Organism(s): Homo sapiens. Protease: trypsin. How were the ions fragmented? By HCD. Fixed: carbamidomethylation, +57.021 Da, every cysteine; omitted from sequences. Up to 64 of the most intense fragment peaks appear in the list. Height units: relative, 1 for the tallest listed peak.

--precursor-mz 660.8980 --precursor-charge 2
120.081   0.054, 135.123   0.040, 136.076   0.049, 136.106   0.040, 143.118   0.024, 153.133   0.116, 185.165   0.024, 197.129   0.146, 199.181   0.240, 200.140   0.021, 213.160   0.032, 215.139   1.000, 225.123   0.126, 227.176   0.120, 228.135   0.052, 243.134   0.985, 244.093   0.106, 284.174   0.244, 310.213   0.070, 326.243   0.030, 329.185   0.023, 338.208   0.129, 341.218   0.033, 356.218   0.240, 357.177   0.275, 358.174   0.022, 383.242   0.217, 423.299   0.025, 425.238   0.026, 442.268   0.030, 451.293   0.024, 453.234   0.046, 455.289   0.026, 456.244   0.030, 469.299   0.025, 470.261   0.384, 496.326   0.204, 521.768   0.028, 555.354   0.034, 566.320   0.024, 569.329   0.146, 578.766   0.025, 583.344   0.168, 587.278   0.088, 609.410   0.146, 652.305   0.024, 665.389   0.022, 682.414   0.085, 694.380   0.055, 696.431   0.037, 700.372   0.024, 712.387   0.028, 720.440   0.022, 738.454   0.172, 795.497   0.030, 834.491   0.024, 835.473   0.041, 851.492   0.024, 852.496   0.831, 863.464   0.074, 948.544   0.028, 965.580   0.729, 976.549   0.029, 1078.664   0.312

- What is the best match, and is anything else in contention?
  ELIINEILVMK[Label:13C(6)] - 99%

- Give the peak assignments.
  215.139 is a2; 243.134 is b2; 852.496 is y7; 965.580 is y8; 470.261 is internal IINE; 1078.664 is y9; 357.177 is internal INE; 284.174 is y2; 199.181 is internal LI-CO; 356.218 is b3; 383.242 is y3; 496.326 is y4; 738.454 is y6; 583.344 is b5; 609.410 is y5; 338.208 is b3-H2O; 225.123 is b2-H2O; 227.176 is internal LI; 153.133 is y1; 244.093 is internal NE; 694.380 is b6-H2O; 228.135 is internal IN; 835.473 is y7-NH3; 135.123 is y1-H2O; 136.106 is y1-NH3; 555.354 is a5; 341.218 is internal IIN; 213.160 is internal LV; 326.243 is internal ILV; 712.387 is b6; 455.289 is internal EILV; 469.299 is b4; 185.165 is internal LV-CO; 451.293 is b4-H2O; 566.320 is b5-NH3; 834.491 is y7-H2O; 720.440 is y6-H2O; 200.140 is internal IN-CO

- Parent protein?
  Serine/threonine-protein kinase PAK 2 (PAK2, Q13177), residues 289 to 299.

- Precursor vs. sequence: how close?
  The computed m/z is 660.8988; the error is therefore -1.2 ppm.

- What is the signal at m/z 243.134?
  m/z 243.134, ion b2, the first 2 residues (EL), charge 1+.

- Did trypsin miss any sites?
  None present.